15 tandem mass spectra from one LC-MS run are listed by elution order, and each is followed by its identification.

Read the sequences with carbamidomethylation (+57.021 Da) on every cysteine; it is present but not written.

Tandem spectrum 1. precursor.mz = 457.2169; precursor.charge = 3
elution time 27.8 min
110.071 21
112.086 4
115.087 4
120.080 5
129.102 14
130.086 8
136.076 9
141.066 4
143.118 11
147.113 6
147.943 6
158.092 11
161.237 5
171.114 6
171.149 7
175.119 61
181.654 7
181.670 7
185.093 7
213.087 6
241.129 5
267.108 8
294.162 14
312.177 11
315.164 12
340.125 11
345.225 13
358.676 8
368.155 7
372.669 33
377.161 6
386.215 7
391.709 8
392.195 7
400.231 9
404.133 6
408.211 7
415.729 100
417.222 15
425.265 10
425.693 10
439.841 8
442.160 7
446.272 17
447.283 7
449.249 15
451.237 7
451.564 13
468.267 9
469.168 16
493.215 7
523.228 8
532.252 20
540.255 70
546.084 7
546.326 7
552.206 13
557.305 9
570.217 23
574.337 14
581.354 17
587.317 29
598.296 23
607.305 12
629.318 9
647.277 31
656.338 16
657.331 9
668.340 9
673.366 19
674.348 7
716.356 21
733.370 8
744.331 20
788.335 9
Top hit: DSHETPEQTAVR - confident
Peak identities: imm H 110.071 | imm R-NH3 112.086 | y_1-NH3 158.092 | y_1 175.119 | b_3 340.125 | y_3 345.225 | internal-HET 368.155 | y_7-H2O++ 391.709 | y_4 446.272 | y_8++ 451.237 | b_4 469.168 | b_5-H2O 552.206 | y_5-NH3 557.305 | b_5 570.217 | y_5 574.337

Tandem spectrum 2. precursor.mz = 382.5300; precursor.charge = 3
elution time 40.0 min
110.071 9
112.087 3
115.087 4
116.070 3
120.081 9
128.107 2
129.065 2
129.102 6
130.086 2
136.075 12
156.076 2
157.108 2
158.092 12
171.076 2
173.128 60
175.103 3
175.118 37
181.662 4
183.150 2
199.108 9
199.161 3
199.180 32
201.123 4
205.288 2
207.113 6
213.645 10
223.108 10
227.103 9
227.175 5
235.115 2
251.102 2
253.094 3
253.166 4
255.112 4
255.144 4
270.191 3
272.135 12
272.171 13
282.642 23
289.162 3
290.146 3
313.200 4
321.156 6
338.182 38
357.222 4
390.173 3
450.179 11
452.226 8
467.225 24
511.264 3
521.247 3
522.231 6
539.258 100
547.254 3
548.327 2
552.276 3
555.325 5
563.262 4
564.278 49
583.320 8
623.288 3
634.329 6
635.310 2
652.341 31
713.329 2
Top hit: LRSPELCDR - fairly confident
Peak identities: imm R-NH3 112.087 | y_1-H2O 157.108 | y_1-NH3 158.092 | y_1 175.118 | b_2-NH3 253.166 | b_2 270.191 | y_2-H2O 272.135 | y_2 290.146 | b_3 357.222 | y_3 450.179 | a_5 555.325 | y_4 563.262 | b_5 583.320

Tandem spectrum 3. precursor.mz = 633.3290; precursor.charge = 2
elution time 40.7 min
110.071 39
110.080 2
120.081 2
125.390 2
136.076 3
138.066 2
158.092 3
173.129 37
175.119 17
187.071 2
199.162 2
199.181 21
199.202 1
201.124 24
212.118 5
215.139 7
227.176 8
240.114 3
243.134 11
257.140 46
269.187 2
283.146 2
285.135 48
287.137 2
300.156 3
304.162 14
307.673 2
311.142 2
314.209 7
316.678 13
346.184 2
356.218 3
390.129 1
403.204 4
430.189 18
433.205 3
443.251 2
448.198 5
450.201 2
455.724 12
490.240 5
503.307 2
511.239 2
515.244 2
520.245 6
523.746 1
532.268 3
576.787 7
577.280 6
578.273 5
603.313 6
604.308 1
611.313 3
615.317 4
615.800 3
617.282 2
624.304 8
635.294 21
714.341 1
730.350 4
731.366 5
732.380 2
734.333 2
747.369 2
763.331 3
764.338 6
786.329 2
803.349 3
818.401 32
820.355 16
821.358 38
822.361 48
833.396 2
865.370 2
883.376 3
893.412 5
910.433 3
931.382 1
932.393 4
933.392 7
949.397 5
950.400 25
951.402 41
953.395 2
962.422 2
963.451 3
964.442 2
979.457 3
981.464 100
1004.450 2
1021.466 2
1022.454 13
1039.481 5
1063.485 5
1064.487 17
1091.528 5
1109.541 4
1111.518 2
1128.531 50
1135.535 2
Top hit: LIEYDETARR - confident
Peak identities: imm Y 136.076 | y_1-NH3 158.092 | y_1 175.119 | a_2 199.181 | b_2 227.176 | y_5-H2O++ 307.673 | y_5++ 316.678 | b_3 356.218 | y_7++ 455.724 | y_4 503.307 | y_8-H2O++ 511.239 | y_8++ 520.245 | y_9++ 576.787 | y_5-NH3 615.317 | y_6-NH3 730.350 | y_6 747.369 | y_7-NH3 893.412 | y_7 910.433 | y_8-H2O 1021.466 | y_8-NH3 1022.454 | y_8 1039.481 | b_9 1091.528 | y_9-NH3 1135.535
Looks chimeric with: HFYSQAVEER (2+), giving b_2 285.135 | y_2 304.162 | y_3 433.205 | b_3 448.198 | y_5 603.313 | y_6 731.366 | y_7 818.401 | b_7 833.396 | y_8 981.464 | y_9 1128.531

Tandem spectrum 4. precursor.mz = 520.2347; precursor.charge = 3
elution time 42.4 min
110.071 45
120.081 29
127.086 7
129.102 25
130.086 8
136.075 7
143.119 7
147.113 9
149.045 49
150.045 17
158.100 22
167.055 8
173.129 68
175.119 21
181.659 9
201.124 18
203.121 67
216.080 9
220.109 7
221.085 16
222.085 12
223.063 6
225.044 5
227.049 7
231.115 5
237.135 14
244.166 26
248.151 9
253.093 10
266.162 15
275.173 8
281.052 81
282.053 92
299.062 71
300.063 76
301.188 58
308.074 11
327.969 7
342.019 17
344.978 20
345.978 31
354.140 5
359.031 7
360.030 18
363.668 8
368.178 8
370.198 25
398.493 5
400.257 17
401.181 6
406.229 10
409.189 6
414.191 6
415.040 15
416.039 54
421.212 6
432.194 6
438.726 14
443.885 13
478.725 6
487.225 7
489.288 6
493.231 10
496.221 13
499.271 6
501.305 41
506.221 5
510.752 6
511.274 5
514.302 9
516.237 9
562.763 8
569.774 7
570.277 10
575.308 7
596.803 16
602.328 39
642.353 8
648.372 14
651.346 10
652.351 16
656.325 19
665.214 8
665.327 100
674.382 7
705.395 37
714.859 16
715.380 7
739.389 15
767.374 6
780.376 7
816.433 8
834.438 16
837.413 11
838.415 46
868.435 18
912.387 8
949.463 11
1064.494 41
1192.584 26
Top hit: CM[+15.9949]IFDHHGAEVAR - fairly confident
Peak identities: imm H 110.071 | imm F 120.081 | y_1 175.119 | b_2 308.074 | y_7++ 370.198 | y_8++ 438.726 | y_10++ 569.774 | y_6 602.328 | y_7 739.389

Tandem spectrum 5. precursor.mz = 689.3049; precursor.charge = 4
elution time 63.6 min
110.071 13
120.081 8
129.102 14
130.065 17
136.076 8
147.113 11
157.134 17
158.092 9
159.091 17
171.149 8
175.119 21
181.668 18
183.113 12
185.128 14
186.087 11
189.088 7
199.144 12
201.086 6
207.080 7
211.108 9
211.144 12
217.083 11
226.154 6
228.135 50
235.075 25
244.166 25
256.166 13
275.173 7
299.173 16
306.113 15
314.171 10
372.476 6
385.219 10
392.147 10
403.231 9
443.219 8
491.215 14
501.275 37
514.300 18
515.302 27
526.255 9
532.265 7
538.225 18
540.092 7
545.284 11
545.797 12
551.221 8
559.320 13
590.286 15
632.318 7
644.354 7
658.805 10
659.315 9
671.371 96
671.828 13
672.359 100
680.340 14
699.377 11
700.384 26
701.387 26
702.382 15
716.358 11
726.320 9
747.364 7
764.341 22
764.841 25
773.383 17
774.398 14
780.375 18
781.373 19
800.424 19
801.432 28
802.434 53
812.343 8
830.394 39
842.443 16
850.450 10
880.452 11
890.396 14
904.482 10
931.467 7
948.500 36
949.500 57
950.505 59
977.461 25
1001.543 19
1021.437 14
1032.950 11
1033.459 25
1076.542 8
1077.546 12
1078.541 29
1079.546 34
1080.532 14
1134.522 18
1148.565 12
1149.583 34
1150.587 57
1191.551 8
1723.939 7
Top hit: M[+15.9949]SAAIAEPTSHDPDSGGHFGGPSGWGGR - fairly confident
Peak identities: imm H 110.071 | imm F 120.081 | y_1-NH3 158.092 | imm W 159.091 | y_1 175.119 | a_2 207.080 | b_2 235.075 | b_3 306.113 | y_5 532.265 | y_7 716.358 | y_16++ 764.341 | y_16++ isotope 764.841 | y_9 830.394 | y_18++ 890.396 | y_10 977.461 | y_21++ 1032.950 | y_21++ isotope 1033.459
Looks chimeric with: LNAEFTGQPIER (2+), giving b_2 228.135 | b_3 299.173 | y_4 514.300 | y_6 699.377 | y_7 800.424 | y_9 1076.542

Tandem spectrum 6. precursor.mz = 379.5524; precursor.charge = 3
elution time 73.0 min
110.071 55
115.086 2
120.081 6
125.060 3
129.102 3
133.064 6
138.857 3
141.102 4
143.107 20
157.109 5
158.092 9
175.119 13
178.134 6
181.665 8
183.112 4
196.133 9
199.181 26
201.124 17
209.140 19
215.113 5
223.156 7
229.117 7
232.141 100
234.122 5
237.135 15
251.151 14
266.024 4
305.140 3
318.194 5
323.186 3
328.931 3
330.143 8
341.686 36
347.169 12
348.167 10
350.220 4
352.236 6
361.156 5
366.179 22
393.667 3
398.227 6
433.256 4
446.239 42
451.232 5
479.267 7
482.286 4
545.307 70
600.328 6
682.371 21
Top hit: LLDLHVVDGR - confident
Peak identities: imm H 110.071 | y_1-H2O 157.109 | y_1-NH3 158.092 | y_1 175.119 | a_2 199.181 | internal-LD-CO 201.124 | internal-HV-CO 209.140 | y_2-NH3 215.113 | internal-LH-CO 223.156 | internal-LD 229.117 | y_2 232.141 | internal-HV 237.135 | internal-LH 251.151 | y_3-NH3 330.143 | y_6++ 341.686 | y_3 347.169 | internal-LHV 350.220 | internal-DLH 366.179 | y_7++ 398.227 | y_4 446.239 | internal-HVVD 451.232 | internal-LDLH 479.267 | y_5 545.307 | y_6 682.371

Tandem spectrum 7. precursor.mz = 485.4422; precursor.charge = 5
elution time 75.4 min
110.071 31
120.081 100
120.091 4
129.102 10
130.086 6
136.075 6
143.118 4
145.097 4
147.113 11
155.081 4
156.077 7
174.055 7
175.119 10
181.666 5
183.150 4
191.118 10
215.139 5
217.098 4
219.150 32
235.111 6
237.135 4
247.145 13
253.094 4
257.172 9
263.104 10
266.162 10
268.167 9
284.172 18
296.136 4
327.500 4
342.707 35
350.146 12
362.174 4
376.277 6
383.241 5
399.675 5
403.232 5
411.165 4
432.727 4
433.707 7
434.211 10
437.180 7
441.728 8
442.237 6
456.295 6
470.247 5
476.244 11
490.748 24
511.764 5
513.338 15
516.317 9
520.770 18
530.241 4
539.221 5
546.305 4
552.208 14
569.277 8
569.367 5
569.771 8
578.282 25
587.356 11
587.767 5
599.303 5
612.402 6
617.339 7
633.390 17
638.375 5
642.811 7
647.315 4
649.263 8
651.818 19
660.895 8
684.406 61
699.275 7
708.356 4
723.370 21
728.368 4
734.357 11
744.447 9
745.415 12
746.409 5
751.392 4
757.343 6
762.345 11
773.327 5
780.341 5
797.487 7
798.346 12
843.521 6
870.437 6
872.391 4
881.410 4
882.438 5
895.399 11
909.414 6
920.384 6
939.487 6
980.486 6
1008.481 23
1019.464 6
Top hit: VFDSPHDPIIFDTGHQAYVHK - confident
Peak identities: imm H 110.071 | imm F 120.081 | y_1-H2O 129.102 | y_1-NH3 130.086 | imm Y 136.075 | y_1 147.113 | a_2 219.150 | internal-VH 237.135 | b_2 247.145 | internal-HD 253.094 | internal-FD 263.104 | y_2-H2O 266.162 | y_2 284.172 | internal-TGH 296.136 | internal-PHD 350.146 | b_3 362.174 | y_3 383.241 | b_7++ 399.675 | internal-DTGH 411.165 | internal-DSPH 437.180 | y_7++ 441.728 | y_8++ 470.247 | y_9-H2O++ 511.764 | y_9++ 520.770 | y_4 546.305 | y_10-H2O++ 569.277 | y_10-NH3++ 569.771 | y_10++ 578.282 | y_5 617.339 | y_11-H2O++ 642.811 | y_11++ 651.818 | y_12++ 708.356 | y_6-NH3 728.368 | b_7-H2O 780.341 | b_7 798.346 | b_8 895.399 | y_8 939.487 | a_9 980.486 | b_9 1008.481
Looks chimeric with: ATLPALIDR (2+), giving y_1 175.119 | y_3 403.232 | y_4 516.317 | y_5 587.356 | y_6 684.406 | y_7 797.487

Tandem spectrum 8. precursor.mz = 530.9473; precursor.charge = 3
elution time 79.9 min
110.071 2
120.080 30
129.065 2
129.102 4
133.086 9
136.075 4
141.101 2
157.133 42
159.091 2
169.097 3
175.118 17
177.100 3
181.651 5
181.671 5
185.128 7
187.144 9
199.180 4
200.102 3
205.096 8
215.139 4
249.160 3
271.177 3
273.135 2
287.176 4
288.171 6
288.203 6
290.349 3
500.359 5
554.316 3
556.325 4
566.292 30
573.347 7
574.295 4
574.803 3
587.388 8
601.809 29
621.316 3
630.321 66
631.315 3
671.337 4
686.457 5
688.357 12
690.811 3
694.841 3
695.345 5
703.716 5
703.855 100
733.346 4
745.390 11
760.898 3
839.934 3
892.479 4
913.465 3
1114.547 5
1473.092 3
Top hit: AIFGAGGSELDELRR - confident
Peak identities: imm F 120.080 | internal-GA 129.065 | a_2 157.133 | y_1 175.118 | internal-FG-CO 177.100 | b_2 185.128 | internal-FG 205.096 | y_4++ 287.176 | y_4-NH3 556.325 | y_10++ 566.292 | y_4 573.347 | b_7 574.295 | y_11++ 601.809 | y_12-H2O++ 621.316 | y_12++ 630.321 | y_13-H2O++ 694.841 | y_13-NH3++ 695.345 | y_13++ 703.855 | y_7-NH3 913.465 | y_10-NH3 1114.547

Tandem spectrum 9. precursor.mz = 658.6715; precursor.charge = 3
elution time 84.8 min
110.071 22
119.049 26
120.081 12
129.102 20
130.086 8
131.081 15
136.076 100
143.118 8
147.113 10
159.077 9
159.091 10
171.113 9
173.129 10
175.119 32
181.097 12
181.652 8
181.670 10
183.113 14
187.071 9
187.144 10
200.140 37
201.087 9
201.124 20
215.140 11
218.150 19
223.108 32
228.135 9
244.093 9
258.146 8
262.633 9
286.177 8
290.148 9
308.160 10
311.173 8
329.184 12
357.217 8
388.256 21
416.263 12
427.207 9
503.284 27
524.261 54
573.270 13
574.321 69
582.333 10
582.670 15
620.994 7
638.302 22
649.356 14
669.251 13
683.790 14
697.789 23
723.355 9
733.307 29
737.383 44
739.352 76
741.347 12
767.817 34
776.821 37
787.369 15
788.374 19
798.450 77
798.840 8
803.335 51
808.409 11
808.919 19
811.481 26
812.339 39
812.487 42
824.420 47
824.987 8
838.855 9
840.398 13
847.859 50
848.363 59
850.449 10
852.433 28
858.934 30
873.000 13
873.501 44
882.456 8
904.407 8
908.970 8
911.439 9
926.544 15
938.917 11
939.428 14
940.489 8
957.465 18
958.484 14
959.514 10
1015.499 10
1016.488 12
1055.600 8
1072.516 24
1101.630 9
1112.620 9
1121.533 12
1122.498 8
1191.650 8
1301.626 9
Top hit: SAVTTTDADWKPVADALGR - fairly confident
Peak identities: a_2 131.081 | b_2 159.077 | imm W 159.091 | y_1 175.119 | b_3 258.146 | y_4 416.263 | y_8 798.450 | y_15++ 808.409 | y_16++ 858.934 | y_9 926.544 | y_10 1112.620
Looks chimeric with: M[+15.9949]PTVQVDIGYITNPHDR (3+), giving y_2 290.148 | y_3 427.207 | y_4 524.261 | b_5 573.270 | y_5 638.302 | y_6 739.352 | b_7 787.369 | y_7 852.433 | y_8 1015.499 | y_9 1072.516

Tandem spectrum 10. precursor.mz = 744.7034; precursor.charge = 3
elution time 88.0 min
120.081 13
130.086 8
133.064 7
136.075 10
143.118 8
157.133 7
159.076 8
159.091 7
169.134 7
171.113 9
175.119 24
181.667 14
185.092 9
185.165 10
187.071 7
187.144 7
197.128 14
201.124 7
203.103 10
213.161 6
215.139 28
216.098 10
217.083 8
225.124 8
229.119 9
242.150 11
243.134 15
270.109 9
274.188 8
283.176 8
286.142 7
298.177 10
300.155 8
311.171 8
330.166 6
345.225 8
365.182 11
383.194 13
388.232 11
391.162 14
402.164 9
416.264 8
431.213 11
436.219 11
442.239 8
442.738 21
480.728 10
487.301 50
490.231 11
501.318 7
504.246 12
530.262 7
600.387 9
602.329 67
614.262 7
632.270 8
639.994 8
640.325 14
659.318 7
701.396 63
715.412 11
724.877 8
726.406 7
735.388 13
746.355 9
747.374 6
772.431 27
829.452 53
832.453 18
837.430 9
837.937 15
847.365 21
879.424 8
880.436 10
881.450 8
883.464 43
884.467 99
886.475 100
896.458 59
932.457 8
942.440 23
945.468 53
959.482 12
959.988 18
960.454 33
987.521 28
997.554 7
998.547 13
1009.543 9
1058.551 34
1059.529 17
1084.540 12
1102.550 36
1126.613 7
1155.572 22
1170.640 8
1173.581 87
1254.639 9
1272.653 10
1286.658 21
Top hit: ELASACSQLVADTGGAVDAAAVR - confident
Peak identities: internal-VA-CO 143.118 | internal-AS 159.076 | internal-VA 171.113 | y_1 175.119 | internal-LV-CO 185.165 | internal-AD 187.071 | internal-LV 213.161 | a_2 215.139 | internal-SQ 216.098 | internal-DT 217.083 | b_2-H2O 225.124 | internal-QL 242.150 | b_2 243.134 | y_2 274.188 | internal-VAD 286.142 | y_3 345.225 | b_4-H2O 383.194 | y_4 416.264 | y_5 487.301 | y_6 602.329 | b_6-H2O 614.262 | b_6 632.270 | y_7 701.396 | y_8 772.431 | y_9 829.452 | b_8 847.365 | y_10 886.475 | a_9 932.457 | b_9-H2O 942.440 | b_9 960.454 | y_11 987.521 | b_10 1059.529 | y_12-H2O 1084.540 | y_12 1102.550 | y_13-H2O 1155.572 | y_13 1173.581 | y_14-H2O 1254.639 | y_14 1272.653
Looks chimeric with: TTLDLDDDVIAAAR (2+), giving b_2 203.103 | y_4 388.232 | b_4 431.213 | y_5 501.318 | y_6 600.387 | y_7 715.412 | y_9 945.468 | y_10 1058.551 | y_12 1286.658

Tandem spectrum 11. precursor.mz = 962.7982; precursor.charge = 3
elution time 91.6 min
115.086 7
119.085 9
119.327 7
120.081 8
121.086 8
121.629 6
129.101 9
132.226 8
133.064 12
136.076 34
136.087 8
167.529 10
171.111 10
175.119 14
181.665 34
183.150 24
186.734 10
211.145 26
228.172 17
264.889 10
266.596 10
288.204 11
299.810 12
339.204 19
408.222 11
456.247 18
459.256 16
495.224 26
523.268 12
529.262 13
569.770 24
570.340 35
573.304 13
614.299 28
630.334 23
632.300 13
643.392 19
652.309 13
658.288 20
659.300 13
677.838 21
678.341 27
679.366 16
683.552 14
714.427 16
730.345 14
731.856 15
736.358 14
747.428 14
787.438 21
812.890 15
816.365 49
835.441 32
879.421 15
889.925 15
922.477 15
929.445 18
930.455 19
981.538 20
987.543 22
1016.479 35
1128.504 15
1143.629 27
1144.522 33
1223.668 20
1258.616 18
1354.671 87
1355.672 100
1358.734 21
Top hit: GTGGHIVNVSSM[+15.9949]AAYAPLQSLSAYCTSK - fairly confident
Peak identities: y_1-H2O 129.101 | imm Y 136.076 | internal-PL-CO 183.150 | internal-PL 211.145 | internal-PLQ 339.204 | y_4 495.224 | b_6 523.268 | b_12-H2O++ 569.770 | b_13++ 614.299 | y_5 658.288 | y_12++ 677.838 | y_12++ isotope 678.341 | y_7 816.365 | b_9 835.441 | b_10 922.477 | y_8 929.445 | y_17-H2O++ 930.455 | y_9 1016.479 | y_10 1144.522 | y_12 1354.671 | y_26-H2O++ 1355.672

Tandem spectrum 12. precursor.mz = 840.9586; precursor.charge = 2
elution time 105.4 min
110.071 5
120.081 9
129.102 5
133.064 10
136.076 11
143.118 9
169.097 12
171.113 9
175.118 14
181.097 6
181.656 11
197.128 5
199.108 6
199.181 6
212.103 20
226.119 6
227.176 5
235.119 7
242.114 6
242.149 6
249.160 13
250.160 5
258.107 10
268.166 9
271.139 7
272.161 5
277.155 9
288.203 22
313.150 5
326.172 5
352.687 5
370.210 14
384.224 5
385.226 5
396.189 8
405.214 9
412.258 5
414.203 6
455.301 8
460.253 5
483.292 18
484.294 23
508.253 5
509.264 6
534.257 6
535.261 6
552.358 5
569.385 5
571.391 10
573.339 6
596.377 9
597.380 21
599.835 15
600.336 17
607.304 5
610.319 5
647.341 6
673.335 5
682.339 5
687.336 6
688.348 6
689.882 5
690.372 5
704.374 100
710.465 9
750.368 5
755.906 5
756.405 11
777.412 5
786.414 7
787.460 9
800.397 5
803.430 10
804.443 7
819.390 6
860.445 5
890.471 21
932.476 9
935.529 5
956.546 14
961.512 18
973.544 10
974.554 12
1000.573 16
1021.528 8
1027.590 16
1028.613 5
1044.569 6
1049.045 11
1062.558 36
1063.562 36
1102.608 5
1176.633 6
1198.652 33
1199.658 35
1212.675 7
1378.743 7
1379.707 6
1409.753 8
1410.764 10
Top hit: AVTPNPGAWTLIGDLR - confident
Peak identities: a_2 143.118 | b_2 171.113 | y_1 175.118 | b_3 272.161 | y_2 288.203 | y_3-H2O 385.226 | y_4 460.253 | y_5 573.339 | y_11++ 599.835 | y_11++ isotope 600.336 | y_14++ 755.906 | y_7 787.460 | y_8 973.544 | y_8 isotope 974.554 | y_9 1044.569 | y_11 1198.652 | y_11 isotope 1199.658 | y_13 1409.753 | y_13 isotope 1410.764

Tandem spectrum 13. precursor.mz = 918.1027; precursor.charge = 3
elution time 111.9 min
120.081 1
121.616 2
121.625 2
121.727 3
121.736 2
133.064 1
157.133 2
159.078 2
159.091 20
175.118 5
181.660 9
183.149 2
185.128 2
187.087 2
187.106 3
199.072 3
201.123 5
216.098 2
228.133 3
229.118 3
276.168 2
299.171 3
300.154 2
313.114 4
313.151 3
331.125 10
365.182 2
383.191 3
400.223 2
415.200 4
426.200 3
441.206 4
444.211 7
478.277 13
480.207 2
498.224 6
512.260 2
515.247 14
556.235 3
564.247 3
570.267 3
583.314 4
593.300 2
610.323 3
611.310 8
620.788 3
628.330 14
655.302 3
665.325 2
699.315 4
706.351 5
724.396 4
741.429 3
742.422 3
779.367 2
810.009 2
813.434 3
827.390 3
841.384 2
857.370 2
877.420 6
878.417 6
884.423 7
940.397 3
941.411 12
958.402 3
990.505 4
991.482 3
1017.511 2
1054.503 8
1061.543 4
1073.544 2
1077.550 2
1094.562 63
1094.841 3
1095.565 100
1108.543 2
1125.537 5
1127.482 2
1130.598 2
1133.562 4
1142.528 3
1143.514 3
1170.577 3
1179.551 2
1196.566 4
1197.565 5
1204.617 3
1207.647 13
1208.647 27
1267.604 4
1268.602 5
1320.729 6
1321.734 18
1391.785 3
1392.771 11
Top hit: DIWPSQQDVSDTIAAAINQEM[+15.9949]FTR - fairly confident
Peak identities: imm F 120.081 | imm W 159.091 | y_1 175.118 | a_2 201.123 | b_2 229.118 | y_2 276.168 | b_3 415.200 | b_4 512.260 | y_4 570.267 | y_5 699.315 | y_7-CH4SO 877.420 | y_7-CH4SO isotope 878.417 | y_7 941.411 | y_8-CH4SO 990.505 | y_8 1054.503 | y_9-CH4SO 1061.543 | y_9 1125.537 | y_10-NH3 1179.551 | y_10 1196.566 | y_10 isotope 1197.565 | y_11 1267.604 | y_11 isotope 1268.602
Looks chimeric with: DTNLALLPIGYADGVFR (2+), giving b_3 331.125 | b_4 444.211 | y_4 478.277 | b_5 515.247 | y_5 593.300 | b_6 628.330 | y_8 884.423 | y_10 1094.562 | y_11 1207.647 | y_12 1320.729

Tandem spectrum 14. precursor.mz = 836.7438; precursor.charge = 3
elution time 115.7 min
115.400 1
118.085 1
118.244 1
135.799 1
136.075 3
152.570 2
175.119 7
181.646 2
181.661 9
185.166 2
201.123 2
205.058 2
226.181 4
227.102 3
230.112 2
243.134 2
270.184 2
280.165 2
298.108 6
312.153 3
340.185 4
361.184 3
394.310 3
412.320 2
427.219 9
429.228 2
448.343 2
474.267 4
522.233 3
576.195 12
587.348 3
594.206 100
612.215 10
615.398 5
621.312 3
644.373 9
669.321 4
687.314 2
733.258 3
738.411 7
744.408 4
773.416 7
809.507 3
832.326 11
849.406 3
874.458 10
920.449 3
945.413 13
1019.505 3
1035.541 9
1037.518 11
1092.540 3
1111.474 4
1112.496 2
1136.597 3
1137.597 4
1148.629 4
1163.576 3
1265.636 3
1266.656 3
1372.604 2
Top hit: DLTAAANQTSAAMVATAAEVVSMER - fairly confident
Peak identities: y_1 175.119 | a_2 201.123 | b_3-H2O 312.153 | y_4 522.233 | y_5 621.312 | y_7 849.406 | y_8 920.449 | y_10 1092.540 | y_11 1163.576
Looks chimeric with: DYAHDMVLPSLEVYTEGLLADR (3+), giving y_3 361.184 | y_4 474.267 | y_5 587.348 | y_6 644.373 | b_6 733.258 | y_7 773.416 | b_7 832.326 | y_8 874.458 | b_8 945.413 | y_9 1037.518 | y_10 1136.597 | y_11 1265.636

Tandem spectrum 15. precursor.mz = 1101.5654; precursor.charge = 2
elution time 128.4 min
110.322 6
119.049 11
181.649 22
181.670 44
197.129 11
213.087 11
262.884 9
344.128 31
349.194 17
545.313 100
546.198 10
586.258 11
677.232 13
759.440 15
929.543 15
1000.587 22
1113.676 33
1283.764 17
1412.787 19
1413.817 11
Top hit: MSDPDMIEGIIAAVTIPVMAK - fairly confident
Peak identities: internal-PV 197.129 | internal-DP 213.087 | internal-PDM 344.128 | y_3 349.194 | y_5 545.313 | internal-PDMIE 586.258 | b_6 677.232 | y_7 759.440 | y_9 929.543 | y_10 1000.587 | y_11 1113.676 | y_13 1283.764

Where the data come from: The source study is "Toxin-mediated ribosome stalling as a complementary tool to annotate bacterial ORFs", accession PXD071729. This sample is of Mycobacterium tuberculosis H37Rv origin. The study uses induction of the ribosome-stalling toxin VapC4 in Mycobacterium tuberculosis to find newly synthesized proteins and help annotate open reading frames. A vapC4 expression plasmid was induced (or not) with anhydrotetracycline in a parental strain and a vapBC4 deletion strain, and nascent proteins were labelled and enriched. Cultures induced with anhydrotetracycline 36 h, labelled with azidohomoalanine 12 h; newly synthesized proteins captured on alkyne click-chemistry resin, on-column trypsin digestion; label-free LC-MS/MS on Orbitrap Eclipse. Digest: trypsin. Instrument used: Orbitrap Eclipse.